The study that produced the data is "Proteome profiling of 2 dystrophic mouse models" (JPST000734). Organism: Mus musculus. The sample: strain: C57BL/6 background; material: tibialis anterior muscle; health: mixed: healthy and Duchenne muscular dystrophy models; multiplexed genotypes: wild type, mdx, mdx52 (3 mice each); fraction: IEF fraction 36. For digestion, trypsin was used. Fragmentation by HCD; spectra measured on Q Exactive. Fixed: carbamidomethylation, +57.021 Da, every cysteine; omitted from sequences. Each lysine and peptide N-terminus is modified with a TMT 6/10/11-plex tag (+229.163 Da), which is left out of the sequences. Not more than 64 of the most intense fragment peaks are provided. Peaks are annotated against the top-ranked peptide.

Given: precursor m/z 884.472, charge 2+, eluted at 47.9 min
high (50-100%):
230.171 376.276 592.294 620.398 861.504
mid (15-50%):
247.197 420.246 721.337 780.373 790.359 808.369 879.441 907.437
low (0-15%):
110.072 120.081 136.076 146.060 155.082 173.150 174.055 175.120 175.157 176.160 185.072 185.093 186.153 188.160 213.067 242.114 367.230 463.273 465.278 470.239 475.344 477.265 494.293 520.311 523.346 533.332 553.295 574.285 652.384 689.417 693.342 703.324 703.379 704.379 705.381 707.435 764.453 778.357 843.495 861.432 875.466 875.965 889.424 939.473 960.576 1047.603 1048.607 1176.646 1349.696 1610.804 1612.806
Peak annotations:
* 120.081 = imm F
* 155.082 = int. PG
* 185.093 = int. SP
* 230.171 = tag ion
* 242.114 = int. PGS
* 376.276 = y1
* 420.246 = b1
* 477.265 = b2
* 523.346 = y2
* 574.285 = b3-H2O
* 592.294 = b3
* 620.398 = y3
* 689.417 = y4-H2O
* 693.342 = a4
* 703.324 = b4-H2O
* 707.435 = y4
* 721.337 = b4
* 764.453 = y5
* 780.373 = a5
* 790.359 = b5-H2O
* 808.369 = b5
* 843.495 = y6-H2O
* 861.504 = y6
* 875.466 = precursor-H2O++
* 875.965 = precursor-NH3++
* 879.441 = a6
* 889.424 = b6-H2O
* 907.437 = b6
* 960.576 = y7
* 1047.603 = y8
* 1048.607 = y8 isotope
* 1176.646 = y9
Leading candidate: W(+3.99)GDESVPGSPFK
P(correct): 90%
Chemical formula: C75[13C]8H124N16[15N]2O24
Calculated monoisotopic mass: 1766.9245 Da
Bonds covered: 11 of 11
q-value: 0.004
Source protein: Filamin-C (Flnc, Q8VHX6)
Position in protein: 2711-2722
Taxon: Mus musculus
Order not fixed by the main ion series: none